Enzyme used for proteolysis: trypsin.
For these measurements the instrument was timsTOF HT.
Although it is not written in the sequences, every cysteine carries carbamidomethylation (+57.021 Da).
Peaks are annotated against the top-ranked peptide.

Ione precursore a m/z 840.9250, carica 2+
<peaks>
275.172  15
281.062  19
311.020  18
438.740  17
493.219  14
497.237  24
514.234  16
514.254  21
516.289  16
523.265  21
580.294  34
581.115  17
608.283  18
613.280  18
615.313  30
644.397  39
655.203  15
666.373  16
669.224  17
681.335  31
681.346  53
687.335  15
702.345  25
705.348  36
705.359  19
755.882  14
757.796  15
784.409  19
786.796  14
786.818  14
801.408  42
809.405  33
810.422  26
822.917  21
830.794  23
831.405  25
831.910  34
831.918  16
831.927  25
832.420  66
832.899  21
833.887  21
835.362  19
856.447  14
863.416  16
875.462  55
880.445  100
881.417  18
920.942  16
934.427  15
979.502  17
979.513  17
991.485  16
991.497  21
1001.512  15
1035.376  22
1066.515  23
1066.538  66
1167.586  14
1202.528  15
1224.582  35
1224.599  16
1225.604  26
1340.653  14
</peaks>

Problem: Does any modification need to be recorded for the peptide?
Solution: No reportable modification.

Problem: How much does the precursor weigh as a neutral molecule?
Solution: Evaluating 2 × (m/z − 1.00728) gives 1679.835 Da.

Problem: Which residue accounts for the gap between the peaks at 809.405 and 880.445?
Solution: The peaks are 71.040 apart, matching alanine (A) with residue mass 71.037.

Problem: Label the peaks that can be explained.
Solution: b6-NH3 (497.237), b6 (514.254), y5 (523.265), y6 (580.294), b7 (615.313), y7 (681.346), b8 (702.345), y15++ (705.348), y16++ (755.882), b9 (801.408), y8 (809.405), parent-H2O++ (831.918), parent-NH3++ (832.420), y9-NH3 (863.416), y9 (880.445), y10 (979.502), y11 (1066.538), y12 (1167.586), y13 (1224.599)

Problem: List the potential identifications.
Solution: GITANGTSVAQTGSTTSK - 99%